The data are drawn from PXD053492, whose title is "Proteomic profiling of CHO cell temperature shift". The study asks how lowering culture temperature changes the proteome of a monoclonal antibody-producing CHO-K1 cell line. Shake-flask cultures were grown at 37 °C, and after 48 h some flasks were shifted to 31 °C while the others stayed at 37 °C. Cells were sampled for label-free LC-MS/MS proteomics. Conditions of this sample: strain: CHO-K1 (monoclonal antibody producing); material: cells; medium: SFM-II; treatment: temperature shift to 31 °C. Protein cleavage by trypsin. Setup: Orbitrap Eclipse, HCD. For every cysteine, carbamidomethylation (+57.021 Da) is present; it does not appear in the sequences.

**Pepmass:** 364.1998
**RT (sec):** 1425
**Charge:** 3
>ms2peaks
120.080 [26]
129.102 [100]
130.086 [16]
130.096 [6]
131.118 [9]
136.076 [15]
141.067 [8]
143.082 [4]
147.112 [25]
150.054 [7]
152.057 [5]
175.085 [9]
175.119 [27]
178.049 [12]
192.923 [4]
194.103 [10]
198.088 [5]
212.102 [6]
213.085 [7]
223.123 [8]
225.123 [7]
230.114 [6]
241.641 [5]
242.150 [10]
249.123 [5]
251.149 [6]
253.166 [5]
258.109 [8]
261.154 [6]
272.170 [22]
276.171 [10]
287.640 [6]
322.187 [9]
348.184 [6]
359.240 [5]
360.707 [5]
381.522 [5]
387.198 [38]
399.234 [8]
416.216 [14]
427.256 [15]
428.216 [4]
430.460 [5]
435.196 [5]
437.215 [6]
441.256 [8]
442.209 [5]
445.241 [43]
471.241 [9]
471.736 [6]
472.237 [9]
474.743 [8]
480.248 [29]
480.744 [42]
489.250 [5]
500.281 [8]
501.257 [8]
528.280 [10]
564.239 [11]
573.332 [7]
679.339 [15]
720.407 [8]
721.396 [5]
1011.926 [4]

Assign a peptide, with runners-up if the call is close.
IQEFKPSNK
Chance of being right: 99%

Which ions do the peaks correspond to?
m/z 129.102: y1-H2O
m/z 445.241: y4
m/z 480.744: y8-NH3^2
m/z 480.248: y8-H2O^2
m/z 120.080: immonium F
m/z 147.112: y1
m/z 130.086: y1-NH3
m/z 416.216: y7-H2O^2
m/z 242.150: b2
m/z 720.407: y6
m/z 223.123: y4^2
m/z 225.123: b2-NH3
m/z 573.332: y5
m/z 348.184: y3
m/z 261.154: y2
m/z 360.707: y6^2
m/z 489.250: y8^2
m/z 428.216: y4-NH3

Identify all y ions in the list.
y1, y2, y3, y4, y5, y6 and y8.

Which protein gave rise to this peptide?
Ubiquitin-like modifier-activating enzyme 6 (Uba6, A0A8C2LMY7), residues 792 to 800 (not unique: other genes encoding it, 1).

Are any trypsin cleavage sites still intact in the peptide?
Zero.